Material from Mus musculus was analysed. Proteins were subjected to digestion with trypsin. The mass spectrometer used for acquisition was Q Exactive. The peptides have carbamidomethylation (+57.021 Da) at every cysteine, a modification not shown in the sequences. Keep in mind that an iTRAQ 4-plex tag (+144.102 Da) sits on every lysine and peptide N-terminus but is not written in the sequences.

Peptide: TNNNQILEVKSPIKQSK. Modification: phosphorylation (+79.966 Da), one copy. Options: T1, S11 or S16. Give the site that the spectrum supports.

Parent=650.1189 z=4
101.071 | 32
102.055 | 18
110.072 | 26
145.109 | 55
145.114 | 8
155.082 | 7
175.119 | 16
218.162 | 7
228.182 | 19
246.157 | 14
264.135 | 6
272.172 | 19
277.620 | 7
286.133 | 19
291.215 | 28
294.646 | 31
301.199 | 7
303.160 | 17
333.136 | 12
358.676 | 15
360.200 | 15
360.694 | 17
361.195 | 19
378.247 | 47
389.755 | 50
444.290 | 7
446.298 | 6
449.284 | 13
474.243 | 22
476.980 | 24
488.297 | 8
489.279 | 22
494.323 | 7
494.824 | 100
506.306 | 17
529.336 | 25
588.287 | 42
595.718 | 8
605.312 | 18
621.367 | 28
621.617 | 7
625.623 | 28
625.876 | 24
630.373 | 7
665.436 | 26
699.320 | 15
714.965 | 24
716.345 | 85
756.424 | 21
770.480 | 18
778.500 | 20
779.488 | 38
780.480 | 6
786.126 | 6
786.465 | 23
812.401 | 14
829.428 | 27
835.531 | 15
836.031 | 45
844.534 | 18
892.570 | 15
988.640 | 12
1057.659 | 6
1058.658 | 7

S11 fits y_2 at 378.247, y_4^2 at 389.755 and y_6^2 at 494.824; the alternative, S16, fails to. On the basis of b_4 at 588.287, b_5 at 716.345 and b_6 at 829.428, the site that fits is S11, not T1. It sits on S11: TNNNQILEVKS(+79.97)PIKQSK.

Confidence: 99%
What each peak is:
ion	m/z
imm(Q)	101.071
imm(E)	102.055
whole tag	145.109
a_1	218.162
b_1	246.157
y_1	291.215
b_2	360.200
y_2	378.247
y_4^2	389.755
y_5^2	446.298
b_3	474.243
y_3-18	488.297
y_3-17	489.279
y_6^2	494.824
y_3	506.306
y_7-98^2	529.336
b_4	588.287
p-98^4	625.623
p-98^4+i	625.876
y_8-98^2	665.436
b_5-17	699.320
y_9-98^2	714.965
b_5	716.345
b_11-98^2	756.424
y_4	778.500
y_10-98^2	779.488
b_6-17	812.401
b_6	829.428
y_11-98^2	836.031
y_12-98^2	892.570
y_6	988.640
y_7-98	1057.659
y_7-98+i	1058.658